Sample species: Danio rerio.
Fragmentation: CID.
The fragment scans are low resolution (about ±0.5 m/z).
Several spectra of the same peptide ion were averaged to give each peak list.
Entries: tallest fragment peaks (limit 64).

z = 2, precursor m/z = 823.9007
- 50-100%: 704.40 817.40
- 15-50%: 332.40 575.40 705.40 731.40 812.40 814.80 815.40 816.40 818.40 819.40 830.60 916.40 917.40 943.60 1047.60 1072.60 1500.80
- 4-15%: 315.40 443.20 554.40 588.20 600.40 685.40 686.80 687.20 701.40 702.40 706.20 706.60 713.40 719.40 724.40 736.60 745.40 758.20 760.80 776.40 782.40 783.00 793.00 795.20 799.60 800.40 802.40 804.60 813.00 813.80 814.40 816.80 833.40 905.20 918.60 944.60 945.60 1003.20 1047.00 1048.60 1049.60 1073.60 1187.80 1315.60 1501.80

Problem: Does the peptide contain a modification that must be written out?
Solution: None.

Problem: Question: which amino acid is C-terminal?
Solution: K (lysine).

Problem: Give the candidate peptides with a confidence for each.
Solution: {"IEEDLMVIEDQNAK": 0.99}

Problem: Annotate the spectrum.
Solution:
332.40,y3
575.40,y5
600.40,b5
704.40,y6
705.40,y6 iso1
713.40,b6-18
731.40,b6
812.40,b7-18
817.40,y7
818.40,y7 iso1
830.60,b7
916.40,y8
917.40,y8 iso1
943.60,b8
1047.60,y9
1048.60,y9 iso1
1072.60,b9
1073.60,b9 iso1
1315.60,b11
1500.80,b13
1501.80,b13 iso1

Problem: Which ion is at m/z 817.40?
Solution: The ion y7 gives the peak at m/z 817.40; it corresponds to the last 7 residues (IEDQNAK), charge 1+.